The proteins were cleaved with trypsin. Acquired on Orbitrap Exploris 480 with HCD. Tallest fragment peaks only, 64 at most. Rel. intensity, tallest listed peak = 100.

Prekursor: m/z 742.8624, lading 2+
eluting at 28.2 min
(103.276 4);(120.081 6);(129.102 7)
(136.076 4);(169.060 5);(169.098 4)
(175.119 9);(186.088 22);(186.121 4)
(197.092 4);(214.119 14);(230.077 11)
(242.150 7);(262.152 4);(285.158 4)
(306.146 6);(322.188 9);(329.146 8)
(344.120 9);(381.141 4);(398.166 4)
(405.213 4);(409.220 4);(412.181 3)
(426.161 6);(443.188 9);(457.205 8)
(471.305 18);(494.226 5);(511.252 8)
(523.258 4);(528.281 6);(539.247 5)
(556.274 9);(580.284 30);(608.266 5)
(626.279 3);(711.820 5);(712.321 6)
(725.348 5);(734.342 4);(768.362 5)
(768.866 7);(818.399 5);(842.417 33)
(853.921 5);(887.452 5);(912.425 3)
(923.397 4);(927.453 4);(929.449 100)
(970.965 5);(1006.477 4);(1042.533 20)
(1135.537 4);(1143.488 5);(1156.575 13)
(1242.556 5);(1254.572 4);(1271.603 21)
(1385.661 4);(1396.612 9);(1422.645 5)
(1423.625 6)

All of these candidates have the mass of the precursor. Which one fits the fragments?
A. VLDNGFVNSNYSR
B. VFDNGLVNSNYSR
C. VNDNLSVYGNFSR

Answer: C

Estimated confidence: firm, 99%
Peak assignments:
m/z 120.081: immonium F
m/z 136.076: immonium Y
m/z 175.119: y1
m/z 197.092: b2-17
m/z 214.119: b2
m/z 230.077: ND internal
m/z 262.152: y2
m/z 329.146: b3
m/z 344.120: NDN internal
m/z 409.220: y3
m/z 426.161: b4-17
m/z 443.188: b4
m/z 457.205: NDNL internal
m/z 523.258: y4
m/z 528.281: a5
m/z 539.247: b5-17
m/z 556.274: b5
m/z 580.284: y5
m/z 626.279: b6-17
m/z 725.348: b7-17
m/z 734.342: precursor-17^2
m/z 842.417: y7
m/z 912.425: y8-17
m/z 929.449: y8
m/z 1042.533: y9
m/z 1156.575: y10
m/z 1254.572: y11-17
m/z 1271.603: y11